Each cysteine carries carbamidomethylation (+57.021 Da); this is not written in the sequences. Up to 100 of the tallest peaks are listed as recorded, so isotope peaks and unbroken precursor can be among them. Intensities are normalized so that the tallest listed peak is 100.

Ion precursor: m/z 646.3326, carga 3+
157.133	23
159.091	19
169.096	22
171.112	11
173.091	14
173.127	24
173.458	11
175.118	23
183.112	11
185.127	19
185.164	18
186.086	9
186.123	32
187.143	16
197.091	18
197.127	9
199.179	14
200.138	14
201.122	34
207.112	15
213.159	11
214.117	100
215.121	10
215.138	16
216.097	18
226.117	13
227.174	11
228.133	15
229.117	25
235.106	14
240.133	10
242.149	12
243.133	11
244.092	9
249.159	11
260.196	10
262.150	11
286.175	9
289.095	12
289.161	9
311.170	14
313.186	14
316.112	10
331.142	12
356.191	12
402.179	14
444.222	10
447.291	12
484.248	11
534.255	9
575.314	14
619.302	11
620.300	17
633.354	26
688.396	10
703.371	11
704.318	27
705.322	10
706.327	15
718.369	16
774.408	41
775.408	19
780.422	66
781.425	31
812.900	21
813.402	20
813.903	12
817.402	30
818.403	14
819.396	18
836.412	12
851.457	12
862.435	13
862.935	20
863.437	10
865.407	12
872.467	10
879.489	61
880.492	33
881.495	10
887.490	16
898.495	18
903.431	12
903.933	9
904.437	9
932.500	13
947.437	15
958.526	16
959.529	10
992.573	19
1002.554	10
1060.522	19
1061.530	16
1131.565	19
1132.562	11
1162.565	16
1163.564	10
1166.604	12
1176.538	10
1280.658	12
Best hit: VNVNTECQIVFADATKK
P(correct): 99%
Modifications: only the fixed ones
Precursor mass error: +1.8 ppm
Bonds covered: 8 of 16
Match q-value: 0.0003
Assigned peaks:
186.123 → a2
197.091 → b2-NH3
214.117 → b2
215.121 → b2 isotope
313.186 → b3
402.179 → CQI internal
447.291 → y4
633.354 → y6
780.422 → y7
781.425 → y7 isotope
812.900 → y14++
813.402 → y14++ isotope
813.903 → y14++ 2nd isotope
862.435 → y15++
862.935 → y15++ isotope
863.437 → y15++ 2nd isotope
879.489 → y8
880.492 → y8 isotope
881.495 → y8 2nd isotope
992.573 → y9
1280.658 → y11

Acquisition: Sample conditions: organism: mouse gut microbiome with Escherichia coli spike-in; material: feces peptides spiked with E. coli peptides; treatment: 13C-labeled E. coli peptide spike-in; dose: 50 atom% 13C. The protease used was trypsin. Mass spectrometer: Orbitrap Fusion. Fragmentation method: HCD.